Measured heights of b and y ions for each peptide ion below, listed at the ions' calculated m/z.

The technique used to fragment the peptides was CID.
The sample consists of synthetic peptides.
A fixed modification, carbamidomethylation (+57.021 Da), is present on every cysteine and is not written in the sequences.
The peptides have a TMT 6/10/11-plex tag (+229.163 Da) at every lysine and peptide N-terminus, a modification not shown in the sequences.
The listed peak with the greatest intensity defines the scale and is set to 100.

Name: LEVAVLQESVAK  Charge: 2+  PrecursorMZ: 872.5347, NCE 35
	343.254; 19% "b1"
	376.276; 46% "y1"
	445.761; 3% "y6^2"
	447.313; 47% "y2"
	472.297; 66% "b2"
	546.381; 17% "y3"
	571.365; 57% "b3"
	587.356; 4% "y9^2"
	633.413; 61% "y4"
	642.402; 84% "b4"
	701.411; 4% "y11^2"
	741.471; 100% "b5"
	762.456; 44% "y5"
	854.555; 77% "b6"
	890.514; 58% "y6"
	982.613; 33% "b7"
	1003.599; 79% "y7"
	1102.667; 42% "y8"
	1111.656; 41% "b8"
	1173.704; 54% "y9"
	1198.688; 16% "b9"
	1272.772; 36% "y10"
	1297.756; 10% "b10"
	1368.794; 29% "b11"
	1401.815; 30% "y11"

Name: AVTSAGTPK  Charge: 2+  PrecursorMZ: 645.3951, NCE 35
	301.207; 26% "b1"
	316.202; 1% "y4^2"
	376.276; 19% "y1"
	395.237; 3% "y6^2"
	400.276; 29% "b2"
	445.761; 1% "y7^2"
	473.328; 100% "y2"
	495.295; 3% "y8^2"
	501.323; 18% "b3"
	574.376; 18% "y3"
	588.355; 36% "b4"
	659.393; 14% "b5"
	702.435; 19% "y5"
	716.414; 13% "b6"
	789.467; 24% "y6"
	817.462; 50% "b7"
	890.514; 42% "y7"
	914.514; 4% "b8"
	989.583; 19% "y8"

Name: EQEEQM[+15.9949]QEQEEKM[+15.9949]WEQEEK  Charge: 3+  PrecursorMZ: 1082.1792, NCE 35
	505.318; 50% "y2"
	616.314; 50% "b3"
	745.357; 100% "b4"
	762.419; 100% "y4"
	791.421; 50% "y8^2"
	855.942; 100% "y9^2"
	873.415; 50% "b5"
	984.493; 50% "y11^2"
	1010.980; 100% "b12^2"
	1020.451; 100% "b6"
	1242.059; 50% "b15^2"
	1370.610; 100% "b17^2"
	1435.131; 50% "b18^2"